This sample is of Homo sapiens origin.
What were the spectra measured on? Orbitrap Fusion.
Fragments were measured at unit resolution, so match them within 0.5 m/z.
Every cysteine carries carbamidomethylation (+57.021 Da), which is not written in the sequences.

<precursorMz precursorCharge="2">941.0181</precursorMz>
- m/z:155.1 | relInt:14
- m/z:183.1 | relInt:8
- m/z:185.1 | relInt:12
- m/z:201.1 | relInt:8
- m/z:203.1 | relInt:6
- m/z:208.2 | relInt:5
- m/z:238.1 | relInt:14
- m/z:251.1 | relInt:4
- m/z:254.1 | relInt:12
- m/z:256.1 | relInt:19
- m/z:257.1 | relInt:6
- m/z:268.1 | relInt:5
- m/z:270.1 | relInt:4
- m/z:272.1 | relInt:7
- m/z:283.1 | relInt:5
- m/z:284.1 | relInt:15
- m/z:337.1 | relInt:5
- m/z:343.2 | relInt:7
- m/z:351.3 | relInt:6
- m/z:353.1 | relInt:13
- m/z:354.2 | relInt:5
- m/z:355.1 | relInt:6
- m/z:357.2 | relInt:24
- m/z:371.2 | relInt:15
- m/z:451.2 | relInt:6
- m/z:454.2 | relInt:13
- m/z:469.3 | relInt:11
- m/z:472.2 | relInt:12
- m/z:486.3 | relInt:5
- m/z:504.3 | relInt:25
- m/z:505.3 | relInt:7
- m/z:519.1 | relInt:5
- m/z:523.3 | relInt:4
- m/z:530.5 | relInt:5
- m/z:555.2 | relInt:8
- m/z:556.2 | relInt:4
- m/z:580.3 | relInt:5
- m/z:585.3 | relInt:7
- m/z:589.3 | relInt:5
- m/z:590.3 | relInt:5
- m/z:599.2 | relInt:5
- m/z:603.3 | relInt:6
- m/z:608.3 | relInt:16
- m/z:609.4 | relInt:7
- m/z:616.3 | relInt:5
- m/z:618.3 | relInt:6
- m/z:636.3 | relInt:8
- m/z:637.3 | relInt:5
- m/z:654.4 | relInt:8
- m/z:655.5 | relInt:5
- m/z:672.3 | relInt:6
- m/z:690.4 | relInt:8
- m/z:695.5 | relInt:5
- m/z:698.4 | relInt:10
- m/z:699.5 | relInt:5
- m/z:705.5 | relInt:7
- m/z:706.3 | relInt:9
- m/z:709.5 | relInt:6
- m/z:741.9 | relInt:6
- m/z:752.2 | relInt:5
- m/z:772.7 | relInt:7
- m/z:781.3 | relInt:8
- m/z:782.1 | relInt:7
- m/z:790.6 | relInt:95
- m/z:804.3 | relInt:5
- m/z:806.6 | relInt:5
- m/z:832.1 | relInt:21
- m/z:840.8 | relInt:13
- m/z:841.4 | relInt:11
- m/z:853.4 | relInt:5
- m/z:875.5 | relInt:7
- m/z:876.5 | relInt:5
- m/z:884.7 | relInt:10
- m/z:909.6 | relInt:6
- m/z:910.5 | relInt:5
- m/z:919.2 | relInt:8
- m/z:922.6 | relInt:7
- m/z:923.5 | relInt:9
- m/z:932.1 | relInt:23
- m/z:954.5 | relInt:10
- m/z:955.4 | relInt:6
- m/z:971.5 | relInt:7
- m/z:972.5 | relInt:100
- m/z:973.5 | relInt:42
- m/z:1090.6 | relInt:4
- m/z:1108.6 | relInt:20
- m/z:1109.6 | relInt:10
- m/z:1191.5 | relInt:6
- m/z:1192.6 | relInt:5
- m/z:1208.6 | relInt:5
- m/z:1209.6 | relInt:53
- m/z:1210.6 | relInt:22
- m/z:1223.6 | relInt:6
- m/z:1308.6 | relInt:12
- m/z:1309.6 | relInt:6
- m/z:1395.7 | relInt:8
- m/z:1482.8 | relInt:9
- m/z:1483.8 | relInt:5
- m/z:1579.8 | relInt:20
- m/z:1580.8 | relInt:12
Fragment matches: 155.1 is y1 +K[+8.0142], 256.1 is y2 +T, 357.2 is y3 +T, 504.3 is y4 +F, 603.3 is y5 +V, 690.4 is y6 +S, 804.3 is y7 +N, 875.5 is y8 +A, 972.5 is y9 +P, 1108.6 is y10 +K[+8.0142], 1209.6 is y11 +T, 1308.6 is y12 +V, 1395.7 is y13 +S, 698.4 is y13²⁺, 1482.8 is y14 +S, 741.9 is y14²⁺, 1579.8 is y15 +P, 790.6 is y15²⁺, 841.4 is y16²⁺ +T, 884.7 is y17²⁺ +S, 201.1 is b2 +LS, 238.1 is y2-H2O, 585.3 is y5-H2O, 954.5 is y9-H2O, 1090.6 is y10-H2O, 832.1 is y16-H2O²⁺, 183.1 is b2-H2O, 284.1 is b3-H2O, 555.2 is b6-H2O, 654.4 is b7-H2O, 371.2 is a4, 932.1 is precursor-H2O²⁺, 505.3 is y4 13C, 876.5 is y8 13C, 973.5 is y9 13C, 1109.6 is y10 13C, 1210.6 is y11 13C, 1309.6 is y12 13C, 1483.8 is y14 13C, 1580.8 is y15 13C
Call: LSTPSSVTK[+8.0142]PANSVFTTK[+8.0142] (very strong, 99%)
Chemical formula: C70[13C]12H137N17[15N]4O28; Monoisotopic mass: 1880.0226 Da; Error: -0.5 ppm; Cleavages seen: 17 of 17; Protein match: Zinc finger CCCH-type antiviral protein 1 (ZC3HAV1, Q7Z2W4); Protein positions: 589-606; Residues the ladder does not order: none